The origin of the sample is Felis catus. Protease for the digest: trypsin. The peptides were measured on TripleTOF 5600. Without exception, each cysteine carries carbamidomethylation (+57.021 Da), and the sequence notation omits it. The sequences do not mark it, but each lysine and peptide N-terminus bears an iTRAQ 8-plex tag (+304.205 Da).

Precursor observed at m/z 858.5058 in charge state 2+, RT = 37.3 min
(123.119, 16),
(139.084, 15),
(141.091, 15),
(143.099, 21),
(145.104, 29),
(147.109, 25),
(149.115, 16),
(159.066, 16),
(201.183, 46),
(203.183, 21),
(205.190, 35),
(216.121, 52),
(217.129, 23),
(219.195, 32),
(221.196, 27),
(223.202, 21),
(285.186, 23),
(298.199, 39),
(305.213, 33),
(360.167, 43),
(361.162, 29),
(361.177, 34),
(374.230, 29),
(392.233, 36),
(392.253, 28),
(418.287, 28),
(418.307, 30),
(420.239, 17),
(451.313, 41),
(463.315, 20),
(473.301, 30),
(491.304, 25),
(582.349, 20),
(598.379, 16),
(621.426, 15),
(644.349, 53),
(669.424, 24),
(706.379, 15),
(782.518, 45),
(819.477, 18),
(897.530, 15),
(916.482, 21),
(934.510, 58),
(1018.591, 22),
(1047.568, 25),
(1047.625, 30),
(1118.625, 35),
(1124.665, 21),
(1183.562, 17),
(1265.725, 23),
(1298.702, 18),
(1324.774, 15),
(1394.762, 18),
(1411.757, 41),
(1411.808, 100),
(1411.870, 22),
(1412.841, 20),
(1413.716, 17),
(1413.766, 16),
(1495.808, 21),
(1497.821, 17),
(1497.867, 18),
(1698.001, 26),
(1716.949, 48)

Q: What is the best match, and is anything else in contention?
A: SVTNLDLAFK (99%)

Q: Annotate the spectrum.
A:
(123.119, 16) [none],
(139.084, 15) [none],
(141.091, 15) [none],
(143.099, 21) [none],
(145.104, 29) [none],
(147.109, 25) [none],
(149.115, 16) [none],
(159.066, 16) [none],
(201.183, 46) [none],
(203.183, 21) [none],
(205.190, 35) [none],
(216.121, 52) [none],
(217.129, 23) [none],
(219.195, 32) [none],
(221.196, 27) [none],
(223.202, 21) [none],
(285.186, 23) [none],
(298.199, 39) [none],
(305.213, 33) [intact tag],
(360.167, 43) [none],
(361.162, 29) [none],
(361.177, 34) [none],
(374.230, 29) [none],
(392.233, 36) [none],
(392.253, 28) [none],
(418.287, 28) [none],
(418.307, 30) [none],
(420.239, 17) [none],
(451.313, 41) [y1],
(463.315, 20) [a2],
(473.301, 30) [b2-H2O],
(491.304, 25) [b2],
(582.349, 20) [none],
(598.379, 16) [y2],
(621.426, 15) [none],
(644.349, 53) [none],
(669.424, 24) [y3],
(706.379, 15) [none],
(782.518, 45) [y4],
(819.477, 18) [b5],
(897.530, 15) [y5],
(916.482, 21) [b6-H2O],
(934.510, 58) [b6],
(1018.591, 22) [none],
(1047.568, 25) [none],
(1047.625, 30) [none],
(1118.625, 35) [b8],
(1124.665, 21) [y7],
(1183.562, 17) [none],
(1265.725, 23) [b9],
(1298.702, 18) [none],
(1324.774, 15) [y9],
(1394.762, 18) [none],
(1411.757, 41) [none],
(1411.808, 100) [none],
(1411.870, 22) [none],
(1412.841, 20) [none],
(1413.716, 17) [none],
(1413.766, 16) [none],
(1495.808, 21) [none],
(1497.821, 17) [none],
(1497.867, 18) [none],
(1698.001, 26) [none],
(1716.949, 48) [none]

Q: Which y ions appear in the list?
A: y1, y2, y3, y4, y5, y7 and y9.

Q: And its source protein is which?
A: Beta-hexosaminidase (HEXA, G4XSV9), residues 489 to 498.

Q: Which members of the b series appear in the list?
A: b2, b5, b6, b8 and b9.